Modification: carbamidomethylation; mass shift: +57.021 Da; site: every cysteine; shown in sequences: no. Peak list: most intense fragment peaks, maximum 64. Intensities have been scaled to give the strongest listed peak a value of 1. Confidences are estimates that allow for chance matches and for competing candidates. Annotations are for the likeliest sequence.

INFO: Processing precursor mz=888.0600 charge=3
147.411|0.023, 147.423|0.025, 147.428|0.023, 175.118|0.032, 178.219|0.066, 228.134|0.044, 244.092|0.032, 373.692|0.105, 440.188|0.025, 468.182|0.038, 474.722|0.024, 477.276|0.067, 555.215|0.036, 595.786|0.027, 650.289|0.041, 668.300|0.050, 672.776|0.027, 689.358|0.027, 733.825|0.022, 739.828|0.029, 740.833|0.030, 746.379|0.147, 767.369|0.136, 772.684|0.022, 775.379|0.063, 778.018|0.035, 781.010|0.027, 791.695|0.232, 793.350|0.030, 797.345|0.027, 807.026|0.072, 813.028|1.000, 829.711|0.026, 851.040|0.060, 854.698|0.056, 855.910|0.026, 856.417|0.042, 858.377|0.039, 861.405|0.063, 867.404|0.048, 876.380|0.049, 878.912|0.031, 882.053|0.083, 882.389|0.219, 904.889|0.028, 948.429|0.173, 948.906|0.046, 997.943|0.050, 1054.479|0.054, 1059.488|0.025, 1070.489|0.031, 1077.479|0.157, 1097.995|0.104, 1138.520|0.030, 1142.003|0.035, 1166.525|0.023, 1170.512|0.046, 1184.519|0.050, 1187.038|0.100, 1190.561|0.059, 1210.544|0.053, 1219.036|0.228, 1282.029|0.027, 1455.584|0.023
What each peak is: {"y1+": 175.118, "b2+": 244.092, "y7++": 373.692, "a4+": 440.188, "b4+": 468.182, "y9++": 474.722, "y4+": 477.276, "b5+": 555.215, "y11++": 595.786, "b6-H2O+": 650.289, "b6+": 668.300, "b12++": 672.776, "y6+": 689.358, "y13++": 739.828, "y7+": 746.379, "b7+": 767.369, "y21+++": 778.018, "b14++": 793.350, "y14++": 797.345, "y22+++": 807.026, "y8+": 861.405, "parent-H2O+++": 882.053, "parent-NH3+++": 882.389, "y16++": 904.889, "y9+": 948.429, "y18++": 997.943, "y19++": 1054.479, "y10+": 1077.479, "y20++": 1097.995, "y21++": 1166.525, "b11+": 1184.519, "y11+": 1190.561, "b13-NH3+": 1455.584}
What it could be:
- DQSHSLVSSQDCQLESDGPDSKSR 0.99
Elemental formula: C104H168N34O46S
Mass error: +0.3 ppm
Precursor neutral mass: 2661.158 Da

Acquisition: Conditions of this sample: run type: standard. Fragmentation was carried out by HCD. No biological sample was used; the peptides were synthesised.